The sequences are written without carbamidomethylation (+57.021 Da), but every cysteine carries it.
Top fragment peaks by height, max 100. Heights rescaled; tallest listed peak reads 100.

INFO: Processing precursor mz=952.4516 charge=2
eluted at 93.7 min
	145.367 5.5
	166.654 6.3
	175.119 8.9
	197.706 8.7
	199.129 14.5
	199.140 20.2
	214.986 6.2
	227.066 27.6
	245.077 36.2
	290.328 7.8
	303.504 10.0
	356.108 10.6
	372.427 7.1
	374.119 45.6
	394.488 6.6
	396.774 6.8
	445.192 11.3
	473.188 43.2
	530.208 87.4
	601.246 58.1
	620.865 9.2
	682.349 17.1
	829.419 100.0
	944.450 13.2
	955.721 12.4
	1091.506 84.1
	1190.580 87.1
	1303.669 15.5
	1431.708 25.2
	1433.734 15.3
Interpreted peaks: 175.119 is y1 +R | 682.349 is y6 | 829.419 is y7 +F | 944.450 is y8 +D | 1091.506 is y9 +F | 1190.580 is y10 +V | 1303.669 is y11 +L | 1431.708 is y13 +GA | 245.077 is b2 +(ac)-SD | 374.119 is b3 +E | 473.188 is b4 +V | 530.208 is b5 +G | 601.246 is b6 +A | 227.066 is b2-H2O | 356.108 is b3-H2O | 445.192 is a4
Peptide: (ac)-SDEVGALVFDFGSYSLR
ID confidence: 90%
Formula: C86H126N20O29
Theoretical neutral mass: 1902.9000 Da
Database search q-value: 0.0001
Neutral mass: 1902.889 Da
Order not fixed by the main ion series: S1-D2, G12-L16

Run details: The specimen is from Schistosoma mansoni. The sample: material: esophageal fragment; time: adult, 45 days after mouse infection. Proteins were cut into peptides with trypsin.